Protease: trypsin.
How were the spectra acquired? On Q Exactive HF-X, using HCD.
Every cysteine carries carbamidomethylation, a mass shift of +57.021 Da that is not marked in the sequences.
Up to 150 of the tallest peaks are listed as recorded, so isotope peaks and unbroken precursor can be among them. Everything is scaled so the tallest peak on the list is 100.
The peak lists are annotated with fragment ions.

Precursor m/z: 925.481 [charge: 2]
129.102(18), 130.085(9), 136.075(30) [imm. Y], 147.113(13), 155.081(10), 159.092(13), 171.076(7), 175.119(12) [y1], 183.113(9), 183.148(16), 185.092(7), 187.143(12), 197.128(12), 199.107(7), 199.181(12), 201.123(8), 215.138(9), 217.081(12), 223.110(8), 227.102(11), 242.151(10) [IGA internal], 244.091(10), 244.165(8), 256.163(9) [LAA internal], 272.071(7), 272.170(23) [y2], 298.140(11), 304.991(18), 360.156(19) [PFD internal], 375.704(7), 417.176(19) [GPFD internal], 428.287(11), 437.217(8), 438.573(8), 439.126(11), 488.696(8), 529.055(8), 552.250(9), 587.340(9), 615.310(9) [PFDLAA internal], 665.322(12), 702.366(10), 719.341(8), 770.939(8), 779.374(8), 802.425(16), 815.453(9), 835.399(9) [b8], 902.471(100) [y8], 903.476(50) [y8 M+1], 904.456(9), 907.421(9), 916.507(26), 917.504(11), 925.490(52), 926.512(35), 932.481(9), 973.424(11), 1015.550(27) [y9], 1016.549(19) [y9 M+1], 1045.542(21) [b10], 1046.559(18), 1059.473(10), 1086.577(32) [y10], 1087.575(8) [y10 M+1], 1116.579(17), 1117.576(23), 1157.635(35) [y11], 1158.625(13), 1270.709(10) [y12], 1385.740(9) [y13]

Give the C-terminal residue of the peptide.
Arginine, R.

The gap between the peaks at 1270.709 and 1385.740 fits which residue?
Delta = 115.031; match: aspartate (D) (residue mass 115.027).

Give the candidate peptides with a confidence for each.
YGPFDLAAIPIGAYEPR (confidence 99%)

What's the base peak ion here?
m/z 902.471 = y8; the last 8 residues (PIGAYEPR), charge 1+.

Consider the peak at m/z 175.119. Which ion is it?
m/z 175.119 is y1: the last residue (R), charge 1+.

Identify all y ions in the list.
y1, y2, y8, y9, y10, y11, y12 and y13.